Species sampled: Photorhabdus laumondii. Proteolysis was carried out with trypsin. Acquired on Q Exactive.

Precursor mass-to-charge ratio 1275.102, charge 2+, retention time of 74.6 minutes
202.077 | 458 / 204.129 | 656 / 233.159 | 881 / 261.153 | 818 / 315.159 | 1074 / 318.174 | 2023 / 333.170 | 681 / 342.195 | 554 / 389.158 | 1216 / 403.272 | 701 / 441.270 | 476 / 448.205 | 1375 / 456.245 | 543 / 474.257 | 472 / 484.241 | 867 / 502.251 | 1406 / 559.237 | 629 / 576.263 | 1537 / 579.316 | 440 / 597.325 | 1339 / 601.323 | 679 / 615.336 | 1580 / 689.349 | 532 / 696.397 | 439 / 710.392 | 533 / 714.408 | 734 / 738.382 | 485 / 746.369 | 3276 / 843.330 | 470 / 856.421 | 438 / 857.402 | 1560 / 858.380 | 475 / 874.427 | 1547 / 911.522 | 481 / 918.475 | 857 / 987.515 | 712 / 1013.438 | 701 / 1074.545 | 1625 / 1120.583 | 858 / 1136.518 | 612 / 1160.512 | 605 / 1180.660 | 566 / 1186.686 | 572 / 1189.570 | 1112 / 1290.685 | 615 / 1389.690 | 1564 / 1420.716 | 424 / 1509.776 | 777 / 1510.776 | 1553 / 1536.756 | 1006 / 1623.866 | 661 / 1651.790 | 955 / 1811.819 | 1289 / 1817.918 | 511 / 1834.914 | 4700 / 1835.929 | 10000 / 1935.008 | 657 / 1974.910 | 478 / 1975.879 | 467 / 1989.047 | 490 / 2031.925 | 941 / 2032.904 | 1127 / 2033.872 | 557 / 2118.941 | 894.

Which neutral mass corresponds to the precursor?
2548.189 Da. Working: subtract the proton mass 1.00728 from the m/z, then multiply by 2.

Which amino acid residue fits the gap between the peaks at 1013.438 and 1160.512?
The difference is 147.074, which corresponds to phenylalanine (F), residue mass 147.068.

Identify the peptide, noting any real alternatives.
1. FLGLSGYC(+57.02)DFISDSIQGLQDEGK, probability 99%

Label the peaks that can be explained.
448.205: y4 | 559.237: y5-NH3 | 576.263: y5 | 689.349: y6 | 710.392: a7 | 738.382: b7 | 746.369: y7 | 856.421: y8-H2O | 857.402: y8-NH3 | 874.427: y8 | 987.515: y9 | 1013.438: b9 | 1074.545: y10 | 1136.518: y21-NH3 2+ | 1160.512: b10 | 1189.570: y11 | 1389.690: y13 | 1536.756: y14 | 1651.790: y15 | 1811.819: y16 | 2031.925: y18 | 2032.904: y18 13C | 2118.941: y19
Likely also present: SSVDILVPDLPESVADATVAVWHK, charge 2, m/z 1274.67; its peaks: 502.251: b5 | 615.336: b6 | 714.408: b7 | 911.522: y8 | 1509.776: y14 | 1834.914: y17